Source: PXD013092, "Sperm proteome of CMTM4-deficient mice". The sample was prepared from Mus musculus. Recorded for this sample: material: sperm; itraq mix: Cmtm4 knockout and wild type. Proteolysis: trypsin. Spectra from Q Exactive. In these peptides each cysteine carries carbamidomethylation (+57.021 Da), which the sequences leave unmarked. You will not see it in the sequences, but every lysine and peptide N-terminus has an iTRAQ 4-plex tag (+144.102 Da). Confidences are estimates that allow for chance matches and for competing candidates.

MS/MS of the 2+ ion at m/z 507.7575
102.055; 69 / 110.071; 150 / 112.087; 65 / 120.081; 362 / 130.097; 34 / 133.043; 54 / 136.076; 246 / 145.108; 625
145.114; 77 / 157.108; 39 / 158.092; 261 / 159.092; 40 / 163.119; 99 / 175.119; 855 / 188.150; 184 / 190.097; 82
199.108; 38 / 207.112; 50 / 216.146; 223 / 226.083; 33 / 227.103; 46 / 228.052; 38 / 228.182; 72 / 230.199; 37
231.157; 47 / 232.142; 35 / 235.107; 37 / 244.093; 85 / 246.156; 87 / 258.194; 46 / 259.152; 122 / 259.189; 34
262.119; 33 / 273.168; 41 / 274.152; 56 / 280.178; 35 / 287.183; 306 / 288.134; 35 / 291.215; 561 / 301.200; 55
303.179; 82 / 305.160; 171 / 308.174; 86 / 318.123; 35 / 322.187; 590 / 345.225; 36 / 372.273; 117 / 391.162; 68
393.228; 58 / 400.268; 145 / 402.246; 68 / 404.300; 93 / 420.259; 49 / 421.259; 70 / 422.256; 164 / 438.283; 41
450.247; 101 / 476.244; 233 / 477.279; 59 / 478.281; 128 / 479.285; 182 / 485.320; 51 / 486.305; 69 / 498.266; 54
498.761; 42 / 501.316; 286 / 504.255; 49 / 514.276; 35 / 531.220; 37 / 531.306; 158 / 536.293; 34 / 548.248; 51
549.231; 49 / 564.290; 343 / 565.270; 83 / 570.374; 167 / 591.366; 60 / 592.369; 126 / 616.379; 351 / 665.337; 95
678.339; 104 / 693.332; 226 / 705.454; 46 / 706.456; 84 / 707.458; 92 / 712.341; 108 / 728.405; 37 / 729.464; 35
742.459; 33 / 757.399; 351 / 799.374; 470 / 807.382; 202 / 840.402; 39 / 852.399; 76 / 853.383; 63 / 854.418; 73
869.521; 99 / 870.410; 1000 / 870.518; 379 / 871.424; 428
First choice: ASFNEFR (99%)
PTMs: only the fixed ones
Formula: C43[13C]3H67N12[15N]O13
Calculated mass: 1013.5052 Da
Error: -4.7 ppm
Protein: Spermatogenesis associated 31 subfamily D, member 1D (Spata31d1d, E9Q5W2)
Protein positions: 77-83
Taxon: Mus musculus
Neutral mass: 1013.500 Da
Assigned peaks:
* 175.119 = y1
* 145.108 = intact tag
* 322.187 = y2
* 799.374 = y6
* 120.081 = F immonium
* 564.290 = b4
* 158.092 = y1-NH3
* 693.332 = b5
* 216.146 = b1
* 188.150 = a1
* 305.160 = y2-NH3
* 422.256 = a3
* 712.341 = y5
* 450.247 = b3
* 665.337 = a5
* 565.270 = y4
* 303.179 = b2
* 102.055 = E immonium
* 391.162 = int. FNE
* 112.087 = R-NH3 immonium
* 548.248 = y4-NH3
* 157.108 = y1-H2O
* 840.402 = b6
* 536.293 = a4